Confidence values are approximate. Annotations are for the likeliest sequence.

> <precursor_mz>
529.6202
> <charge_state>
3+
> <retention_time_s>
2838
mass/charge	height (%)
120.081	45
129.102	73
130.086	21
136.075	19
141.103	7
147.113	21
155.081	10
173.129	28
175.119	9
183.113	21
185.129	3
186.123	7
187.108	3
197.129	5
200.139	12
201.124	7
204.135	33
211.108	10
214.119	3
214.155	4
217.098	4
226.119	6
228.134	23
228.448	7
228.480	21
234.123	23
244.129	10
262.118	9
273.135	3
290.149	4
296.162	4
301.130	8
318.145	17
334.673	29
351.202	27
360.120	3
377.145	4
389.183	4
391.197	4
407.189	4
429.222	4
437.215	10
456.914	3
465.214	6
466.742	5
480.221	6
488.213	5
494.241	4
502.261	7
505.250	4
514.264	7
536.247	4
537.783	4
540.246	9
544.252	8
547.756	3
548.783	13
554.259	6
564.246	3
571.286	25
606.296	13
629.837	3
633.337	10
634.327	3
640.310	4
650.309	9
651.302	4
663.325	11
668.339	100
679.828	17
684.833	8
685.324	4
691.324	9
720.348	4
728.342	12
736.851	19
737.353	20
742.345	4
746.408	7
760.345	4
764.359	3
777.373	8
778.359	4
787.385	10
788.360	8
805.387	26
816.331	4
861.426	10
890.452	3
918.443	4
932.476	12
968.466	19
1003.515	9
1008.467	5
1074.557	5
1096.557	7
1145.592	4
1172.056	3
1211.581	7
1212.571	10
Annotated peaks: a_2 (173.129); y_1 (175.119); b_2-H2O (183.113); b_2 (201.124); y_8++ (466.742); y_9++ (502.261); y_10++ (537.783); y_12++ (629.837); y_5 (633.337); y_6 (746.408); y_7 (861.426); y_8 (932.476); y_9 (1003.515); y_10 (1074.557); y_11 (1145.592)
Putative peptide: SLQLAAAADLSENKR
P(correct): 90%
Monoisotopic mass: 1585.8424 Da; Organism: Homo sapiens; Precursor neutral mass: 1585.839 Da
Probable co-eluting peptide: INFDKYHPGYFGK [z=3] - y_1 (147.113); y_2 (204.135); b_2 (228.134); y_3 (351.202); y_4 (514.264); y_5 (571.286); y_6 (668.339); b_7 (918.443); y_8 (968.466); y_9 (1096.557); y_10 (1211.581)

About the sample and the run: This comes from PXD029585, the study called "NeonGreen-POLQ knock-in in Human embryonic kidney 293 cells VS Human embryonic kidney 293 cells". The sample was prepared from Homo sapiens. Experimental condition: strain: HEK-293T; material: nuclear extract; extract: mNeonGreen-Trap immunoprecipitation. For digestion, trypsin was used. The spectra come from Orbitrap Exploris 480, and fragmentation was by HCD.